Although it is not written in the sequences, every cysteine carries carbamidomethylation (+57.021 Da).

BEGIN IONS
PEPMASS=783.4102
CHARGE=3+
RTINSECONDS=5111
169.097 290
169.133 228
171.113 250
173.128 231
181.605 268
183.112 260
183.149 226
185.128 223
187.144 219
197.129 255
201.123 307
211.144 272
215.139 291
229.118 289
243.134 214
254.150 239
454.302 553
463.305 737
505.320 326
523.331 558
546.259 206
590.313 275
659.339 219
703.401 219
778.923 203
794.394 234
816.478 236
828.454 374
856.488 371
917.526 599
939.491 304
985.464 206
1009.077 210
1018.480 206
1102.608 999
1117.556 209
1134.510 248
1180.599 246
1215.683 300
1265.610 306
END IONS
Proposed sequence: AM(ox)LDVLNTGAMIGQTLIDLTNK
How sure: 0.90
Other candidates: -
PTMs: oxidation on M2
Bonds covered: 9 of 21
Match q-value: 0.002
Observed mass: 2347.209 Da
What each peak is:
181.61: y3++
546.26: b5+
590.31: y5+
659.34: b6+
703.40: y6+
816.48: y7+
917.53: y8+
985.46: b10-NH3+
1102.61: y10+
1215.68: y11+

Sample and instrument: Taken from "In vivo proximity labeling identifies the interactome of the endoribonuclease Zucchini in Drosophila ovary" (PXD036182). The sample was obtained from Drosophila melanogaster. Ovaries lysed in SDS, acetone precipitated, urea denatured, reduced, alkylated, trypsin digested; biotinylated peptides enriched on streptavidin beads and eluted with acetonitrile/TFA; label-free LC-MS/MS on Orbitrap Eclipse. Sample details: material: ovary; genotype: transgenic Zucchini-TurboID; treatment: bait: Zucchini-TurboID; extract: streptavidin-enriched biotinylated peptides. The protease used was trypsin. Setup: Orbitrap Eclipse, HCD.